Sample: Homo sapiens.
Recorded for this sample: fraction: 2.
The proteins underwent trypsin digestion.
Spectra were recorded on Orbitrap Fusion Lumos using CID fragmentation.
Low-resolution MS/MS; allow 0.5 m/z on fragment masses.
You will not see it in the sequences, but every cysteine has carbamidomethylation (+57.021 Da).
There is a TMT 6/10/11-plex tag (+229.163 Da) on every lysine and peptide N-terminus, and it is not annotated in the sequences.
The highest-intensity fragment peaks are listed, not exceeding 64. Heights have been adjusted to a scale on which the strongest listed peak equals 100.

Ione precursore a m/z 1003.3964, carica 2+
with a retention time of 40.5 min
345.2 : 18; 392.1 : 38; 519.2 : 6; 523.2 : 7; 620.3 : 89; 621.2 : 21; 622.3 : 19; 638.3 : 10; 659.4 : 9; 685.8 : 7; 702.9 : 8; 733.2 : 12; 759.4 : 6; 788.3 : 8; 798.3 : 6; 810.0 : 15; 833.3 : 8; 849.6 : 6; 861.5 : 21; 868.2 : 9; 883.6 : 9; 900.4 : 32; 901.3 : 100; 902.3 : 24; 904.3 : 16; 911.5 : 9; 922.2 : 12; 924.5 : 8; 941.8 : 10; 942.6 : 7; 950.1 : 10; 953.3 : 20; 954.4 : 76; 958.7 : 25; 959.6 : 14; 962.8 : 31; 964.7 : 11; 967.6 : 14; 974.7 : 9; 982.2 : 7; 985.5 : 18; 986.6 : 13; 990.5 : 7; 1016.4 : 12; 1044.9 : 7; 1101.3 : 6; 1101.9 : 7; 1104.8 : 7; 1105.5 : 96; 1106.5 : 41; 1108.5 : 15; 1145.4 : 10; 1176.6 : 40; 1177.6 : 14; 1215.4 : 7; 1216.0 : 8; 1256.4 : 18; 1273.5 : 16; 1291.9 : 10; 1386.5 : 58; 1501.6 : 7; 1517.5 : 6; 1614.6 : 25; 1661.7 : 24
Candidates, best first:
* DCDLQEDACYN(deam)CGR | 0.99
Modified residues: deamidation on N11
Precursor mass error: -1.6 ppm
Matched intensity: 55%
Backbone bonds with an ion: 9 of 13
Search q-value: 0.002
Protein match: CCHC-type zinc finger nucleic acid binding protein (CNBP, P62633)
Location: 66-79
Residues the ladder does not order: C9-N11, C12-R14
Peak labels: 345.2 [b(1)+], 392.1 [y(3)+], 620.3 [b(3)+], 621.2 [b(3)+ isotope], 833.3 [a(5)+], 861.5 [b(5)+], 901.3 [y(7)+], 902.3 [y(7)+ isotope], 990.5 [b(6)+], 1016.4 [y(8)+], 1105.5 [b(7)+], 1106.5 [b(7)+ isotope], 1145.4 [y(9)+], 1176.6 [b(8)+], 1177.6 [b(8)+ isotope], 1256.4 [y(10)-NH3+], 1273.5 [y(10)+], 1386.5 [y(11)+], 1501.6 [y(12)+], 1614.6 [b(11)+], 1661.7 [y(13)+]